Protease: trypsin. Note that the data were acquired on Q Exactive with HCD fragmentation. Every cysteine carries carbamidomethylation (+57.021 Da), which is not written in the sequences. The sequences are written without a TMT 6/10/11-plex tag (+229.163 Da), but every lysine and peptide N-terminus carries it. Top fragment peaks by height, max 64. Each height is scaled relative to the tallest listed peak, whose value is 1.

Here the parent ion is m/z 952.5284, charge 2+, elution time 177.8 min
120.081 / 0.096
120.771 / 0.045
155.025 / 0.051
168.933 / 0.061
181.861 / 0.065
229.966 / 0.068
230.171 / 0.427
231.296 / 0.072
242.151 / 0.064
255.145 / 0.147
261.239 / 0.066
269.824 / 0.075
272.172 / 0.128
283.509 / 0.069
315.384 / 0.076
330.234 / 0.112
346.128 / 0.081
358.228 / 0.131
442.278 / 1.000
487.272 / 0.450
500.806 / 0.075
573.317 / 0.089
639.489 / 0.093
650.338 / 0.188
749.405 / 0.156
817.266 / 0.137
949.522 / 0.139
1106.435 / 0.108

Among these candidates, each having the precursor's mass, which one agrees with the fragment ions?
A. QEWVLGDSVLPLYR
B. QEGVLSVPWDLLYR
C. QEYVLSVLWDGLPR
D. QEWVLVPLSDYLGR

C. Number of matched b and y ions: 2 for A, 2 for B, 7 for C and 2 for D.

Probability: 99%
Fragment ions:
442.278,y4
487.272,b2
230.171,intact tag
650.338,b3
749.405,b4
255.145,y2-NH3
949.522,b6
358.228,b1
272.172,y2
330.234,a1